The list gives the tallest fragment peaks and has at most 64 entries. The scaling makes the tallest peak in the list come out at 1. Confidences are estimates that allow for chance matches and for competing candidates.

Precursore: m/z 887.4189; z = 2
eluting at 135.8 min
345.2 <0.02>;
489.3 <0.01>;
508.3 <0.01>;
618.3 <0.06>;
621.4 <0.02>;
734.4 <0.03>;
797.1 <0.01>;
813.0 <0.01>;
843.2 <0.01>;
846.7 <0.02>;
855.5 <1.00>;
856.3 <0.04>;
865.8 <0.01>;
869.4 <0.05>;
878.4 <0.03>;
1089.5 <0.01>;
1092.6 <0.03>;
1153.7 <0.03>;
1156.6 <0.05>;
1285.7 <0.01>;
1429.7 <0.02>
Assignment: (tmt)-DYILC(cam)M(ox)DESNLR (90%)
Formula: C71[13C]4H121N18[15N]O26S2
Precursor mass error: -2.5 ppm
Intensity explained: 18%
Cleavages seen: 6 of 11
Precursor neutral mass: 1772.823 Da
Order not shown by the fragments: C5-D7, S9-R12
Peaks accounted for: 489.3: y4, 508.3: b2, 618.3: y5, 621.4: b3, 734.4: b4, 878.4: precursor-H2O^2, 1153.7: y9, 1156.6: b7, 1285.7: b8, 1429.7: y11

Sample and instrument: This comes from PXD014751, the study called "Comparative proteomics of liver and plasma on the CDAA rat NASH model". Sample from Rattus norvegicus. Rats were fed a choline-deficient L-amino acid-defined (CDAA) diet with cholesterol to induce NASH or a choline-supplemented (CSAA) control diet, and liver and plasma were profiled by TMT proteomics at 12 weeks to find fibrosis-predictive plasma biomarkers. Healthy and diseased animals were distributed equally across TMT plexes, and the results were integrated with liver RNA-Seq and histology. Sample details: strain: Han Wistar (RjHan:WI); time: 12 weeks on diet; diet: CDAA and CSAA animals mixed in one TMT plex. Proteins were digested with trypsin. Instrument: Orbitrap Fusion Lumos; fragmentation: CID. Expect fragment mass errors of up to 0.5 m/z.